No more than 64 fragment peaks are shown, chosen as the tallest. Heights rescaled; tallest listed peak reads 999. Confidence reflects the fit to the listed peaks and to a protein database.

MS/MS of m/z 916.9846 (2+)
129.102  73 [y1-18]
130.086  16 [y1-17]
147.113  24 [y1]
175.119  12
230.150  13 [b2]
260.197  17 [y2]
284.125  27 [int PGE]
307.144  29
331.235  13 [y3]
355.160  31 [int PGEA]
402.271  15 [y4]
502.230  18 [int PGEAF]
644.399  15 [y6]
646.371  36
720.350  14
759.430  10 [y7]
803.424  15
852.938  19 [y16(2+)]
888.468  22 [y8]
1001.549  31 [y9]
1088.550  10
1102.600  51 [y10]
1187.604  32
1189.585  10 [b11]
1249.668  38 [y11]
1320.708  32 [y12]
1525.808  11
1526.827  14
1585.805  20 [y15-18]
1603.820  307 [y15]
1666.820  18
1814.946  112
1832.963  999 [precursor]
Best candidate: KTPGEAFTLEDIEAALK
Confidence: almost certain
Close rivals: nothing close
Mods: none; Elemental formula: C82H133N19O28; Precursor mass error: -1.1 ppm; Matched intensity: 86%; Bonds covered: 13 of 16; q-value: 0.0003; Source protein: Alanine--glyoxylate aminotransferase (NEMVEDRAFT_v1g112567, A7SBV0); Taxon: Nematostella vectensis; Order not fixed by the main ion series: P3-E5, I12-E13

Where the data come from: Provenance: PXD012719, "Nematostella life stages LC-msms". Sampled organism(s): Nematostella vectensis. Digested with trypsin. Instrument of acquisition: Q Exactive. The software merged each recognised isotope cluster into one peak at charge 1.